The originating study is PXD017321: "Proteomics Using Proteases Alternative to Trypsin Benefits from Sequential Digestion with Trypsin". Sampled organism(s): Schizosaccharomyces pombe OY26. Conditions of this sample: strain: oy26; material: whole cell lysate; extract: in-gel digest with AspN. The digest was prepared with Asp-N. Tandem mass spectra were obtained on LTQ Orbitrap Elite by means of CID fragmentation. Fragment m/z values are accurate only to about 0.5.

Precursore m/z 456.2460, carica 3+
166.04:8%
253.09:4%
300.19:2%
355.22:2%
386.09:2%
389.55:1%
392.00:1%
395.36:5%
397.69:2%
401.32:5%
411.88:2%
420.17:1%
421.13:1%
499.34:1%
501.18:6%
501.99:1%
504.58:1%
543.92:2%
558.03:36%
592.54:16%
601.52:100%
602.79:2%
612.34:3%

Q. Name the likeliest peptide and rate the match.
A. DALRRQFNISF
Conf.: 99%
Next best: none

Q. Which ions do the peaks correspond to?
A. y1 +F at 166.04 | y2 +S at 253.09 | b3 +DAL at 300.19 | b5 +RR at 612.34 | b8++ +QFN at 501.18 | b9++ +I at 558.03 | b10++ +S at 601.52 | b10+++ at 401.32 | b10-H2O++ at 592.54

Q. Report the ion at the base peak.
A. The ion b10++ gives the peak at m/z 601.52; it corresponds to the first 10 residues (DALRRQFNIS), charge 2+.